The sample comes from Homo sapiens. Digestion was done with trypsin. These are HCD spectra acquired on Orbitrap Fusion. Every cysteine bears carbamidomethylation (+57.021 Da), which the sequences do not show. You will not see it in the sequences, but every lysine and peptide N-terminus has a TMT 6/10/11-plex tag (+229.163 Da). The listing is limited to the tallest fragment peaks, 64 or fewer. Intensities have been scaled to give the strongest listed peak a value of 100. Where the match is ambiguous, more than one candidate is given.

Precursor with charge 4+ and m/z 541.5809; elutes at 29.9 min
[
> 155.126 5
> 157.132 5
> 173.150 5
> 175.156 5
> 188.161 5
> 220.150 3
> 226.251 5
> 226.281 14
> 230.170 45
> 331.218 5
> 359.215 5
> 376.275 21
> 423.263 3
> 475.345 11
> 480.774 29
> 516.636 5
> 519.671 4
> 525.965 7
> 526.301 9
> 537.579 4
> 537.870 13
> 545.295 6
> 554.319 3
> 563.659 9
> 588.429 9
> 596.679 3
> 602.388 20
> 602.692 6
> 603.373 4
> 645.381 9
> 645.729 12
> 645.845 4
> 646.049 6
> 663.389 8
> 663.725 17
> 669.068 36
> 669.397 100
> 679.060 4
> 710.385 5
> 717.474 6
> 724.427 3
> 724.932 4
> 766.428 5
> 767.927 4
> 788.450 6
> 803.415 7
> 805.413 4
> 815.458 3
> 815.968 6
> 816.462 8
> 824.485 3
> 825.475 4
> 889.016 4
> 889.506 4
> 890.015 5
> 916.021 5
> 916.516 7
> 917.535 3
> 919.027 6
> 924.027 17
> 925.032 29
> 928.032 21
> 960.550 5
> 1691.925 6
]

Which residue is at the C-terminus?
Residue: lysine (K).

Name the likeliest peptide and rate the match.
EKEDEKELVK (high)

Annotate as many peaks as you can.
230.17 (cleaved tag), 331.22 (a1), 359.22 (b1), 376.28 (y1), 423.26 (b3^2), 475.35 (y2), 480.77 (b4^2), 525.97 (b7^3), 526.30 (b7^3 iso1), 537.87 (y5^2), 545.30 (b5^2), 563.66 (b8^3), 588.43 (y3), 596.68 (b9^3), 602.39 (y6^2), 717.47 (y4), 724.43 (y8^2), 724.93 (y8^2 iso1), 788.45 (b7^2), 960.55 (b4)